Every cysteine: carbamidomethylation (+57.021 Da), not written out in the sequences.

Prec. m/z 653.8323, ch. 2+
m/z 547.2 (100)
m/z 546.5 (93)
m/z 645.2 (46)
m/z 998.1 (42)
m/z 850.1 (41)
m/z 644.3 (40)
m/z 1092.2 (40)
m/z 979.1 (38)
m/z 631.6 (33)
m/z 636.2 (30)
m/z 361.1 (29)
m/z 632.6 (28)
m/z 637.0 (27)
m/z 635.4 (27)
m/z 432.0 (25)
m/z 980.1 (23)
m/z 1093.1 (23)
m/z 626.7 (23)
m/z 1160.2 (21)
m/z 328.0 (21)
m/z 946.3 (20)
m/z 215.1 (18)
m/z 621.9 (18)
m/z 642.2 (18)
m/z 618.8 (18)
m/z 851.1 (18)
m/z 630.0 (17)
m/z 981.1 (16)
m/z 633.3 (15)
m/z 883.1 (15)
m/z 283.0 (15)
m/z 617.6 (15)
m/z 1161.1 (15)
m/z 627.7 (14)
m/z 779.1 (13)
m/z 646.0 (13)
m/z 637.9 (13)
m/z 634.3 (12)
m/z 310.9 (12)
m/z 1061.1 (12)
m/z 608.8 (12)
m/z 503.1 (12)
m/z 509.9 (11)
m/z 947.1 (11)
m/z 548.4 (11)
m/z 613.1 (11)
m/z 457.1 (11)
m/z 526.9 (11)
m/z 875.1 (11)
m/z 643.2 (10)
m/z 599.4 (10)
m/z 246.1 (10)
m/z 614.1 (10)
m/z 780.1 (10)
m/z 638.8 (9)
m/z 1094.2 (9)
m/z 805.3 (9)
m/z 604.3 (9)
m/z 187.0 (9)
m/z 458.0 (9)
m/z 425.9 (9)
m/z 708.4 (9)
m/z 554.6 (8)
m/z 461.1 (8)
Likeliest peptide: TLIEAM(ox)EAADVK - near certain
Mods: oxidation on M6
Calculated mass: 1305.6486 Da
Mass error: +1.1 ppm
Bond coverage: 8 of 11
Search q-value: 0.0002
Peak labels: 187.0 is a2 | 215.1 is b2 | 246.1 is y2 | 328.0 is b3 | 361.1 is y3 | 432.0 is y4 | 457.1 is b4 | 503.1 is y5 | 547.2 is y10^2+ | 779.1 is y7 | 850.1 is y8 | 851.1 is y8 M+1 | 875.1 is b8 | 946.3 is b9 | 979.1 is y9 | 980.1 is y9 M+1 | 1061.1 is b10 | 1092.2 is y10 | 1093.1 is y10 M+1

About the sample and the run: Protease used: trypsin. Fragmented using CID. Fragment m/z values are accurate only to about 0.5.